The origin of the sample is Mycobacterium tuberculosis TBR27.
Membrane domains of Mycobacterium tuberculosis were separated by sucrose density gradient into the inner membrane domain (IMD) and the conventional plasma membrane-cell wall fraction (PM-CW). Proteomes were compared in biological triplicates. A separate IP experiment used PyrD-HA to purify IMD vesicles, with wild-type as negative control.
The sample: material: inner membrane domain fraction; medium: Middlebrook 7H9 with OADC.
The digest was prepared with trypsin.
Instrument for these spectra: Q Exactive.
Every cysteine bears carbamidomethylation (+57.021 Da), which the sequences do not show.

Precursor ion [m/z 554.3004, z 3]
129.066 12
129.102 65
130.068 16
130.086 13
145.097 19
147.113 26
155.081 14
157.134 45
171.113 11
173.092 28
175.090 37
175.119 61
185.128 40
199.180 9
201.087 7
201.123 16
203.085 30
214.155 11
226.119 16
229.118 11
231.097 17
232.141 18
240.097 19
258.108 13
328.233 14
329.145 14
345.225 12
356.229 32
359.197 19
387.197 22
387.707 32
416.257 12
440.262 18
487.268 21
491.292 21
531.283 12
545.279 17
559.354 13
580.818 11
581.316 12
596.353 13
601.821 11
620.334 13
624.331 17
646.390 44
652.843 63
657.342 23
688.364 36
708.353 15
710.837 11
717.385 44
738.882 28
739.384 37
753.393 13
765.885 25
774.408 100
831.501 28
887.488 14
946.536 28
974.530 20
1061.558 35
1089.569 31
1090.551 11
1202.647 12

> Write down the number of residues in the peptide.
The peptide has 17 residues.

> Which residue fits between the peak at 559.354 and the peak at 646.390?
Delta = 87.036; match: serine (S) (residue mass 87.032).

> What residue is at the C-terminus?
Residue: arginine (R).

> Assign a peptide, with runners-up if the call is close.
LATAGSVDDGKSTLIGR
ID confidence: almost certain
Lower-ranked matches: none

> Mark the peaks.
* 175.119 = y1 +R
* 232.141 = y2 +G
* 345.225 = y3 +I
* 559.354 = y5 +TL
* 646.390 = y6 +S
* 831.501 = y8 +GK
* 416.257 = y8(2+)
* 946.536 = y9 +D
* 1061.558 = y10 +D
* 531.283 = y10(2+)
* 580.818 = y11(2+) +V
* 624.331 = y12(2+) +S
* 652.843 = y13(2+) +G
* 688.364 = y14(2+) +A
* 738.882 = y15(2+) +T
* 774.408 = y16(2+) +A
* 185.128 = b2 +LA
* 765.885 = y16-NH3(2+)
* 157.134 = a2
* 129.066 = internal AG
* 145.097 = internal AT-CO
* 155.081 = internal AT-H2O
* 171.113 = internal IG
* 173.092 = internal AT
* 581.316 = y11(2+) iso1
* 739.384 = y15(2+) iso1

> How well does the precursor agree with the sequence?
The theoretical value, m/z 554.3003, yields a relative error of +0.1 ppm.

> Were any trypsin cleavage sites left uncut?
1 (after K11).

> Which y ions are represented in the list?
y1, y2, y3, y5, y6, y8, y9, y10, y11, y12, y13, y14, y15 and y16.